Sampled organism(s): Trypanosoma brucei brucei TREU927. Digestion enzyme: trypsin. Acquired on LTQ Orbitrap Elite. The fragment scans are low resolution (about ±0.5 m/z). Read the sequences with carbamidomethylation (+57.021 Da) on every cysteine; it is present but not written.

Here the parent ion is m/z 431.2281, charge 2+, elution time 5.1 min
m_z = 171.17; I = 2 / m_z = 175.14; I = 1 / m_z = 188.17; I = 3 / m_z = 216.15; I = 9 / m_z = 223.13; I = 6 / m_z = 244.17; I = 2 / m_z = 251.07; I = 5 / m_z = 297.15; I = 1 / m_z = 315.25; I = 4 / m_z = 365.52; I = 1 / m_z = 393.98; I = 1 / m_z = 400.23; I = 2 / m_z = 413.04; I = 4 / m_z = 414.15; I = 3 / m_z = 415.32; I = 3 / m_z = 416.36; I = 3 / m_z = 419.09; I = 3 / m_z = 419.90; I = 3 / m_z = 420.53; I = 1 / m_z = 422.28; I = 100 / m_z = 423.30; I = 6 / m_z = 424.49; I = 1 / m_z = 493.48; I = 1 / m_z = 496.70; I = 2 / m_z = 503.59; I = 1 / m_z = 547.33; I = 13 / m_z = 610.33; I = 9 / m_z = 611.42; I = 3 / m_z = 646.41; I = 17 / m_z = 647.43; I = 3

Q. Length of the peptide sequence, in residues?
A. 8 residues in total.

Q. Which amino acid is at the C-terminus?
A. Lysine, K.

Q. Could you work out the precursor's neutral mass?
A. The expression (m/z − 1.00728) × 2 evaluates to 860.442 Da.

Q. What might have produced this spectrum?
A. NTVMTAPK (prob. 99%)

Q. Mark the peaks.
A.
a2	188.17
b2	216.15
y2	244.17
precursor-18^2	422.28
y5 or b5	547.33
y6	646.41
y6 13C	647.43

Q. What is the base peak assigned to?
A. Identity of m/z 422.28: precursor-18^2 - the whole peptide after loss of water.

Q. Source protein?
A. Mitochondrial carrier protein, putative (Tb10.389.0690, Q388W2), residues 41 to 48.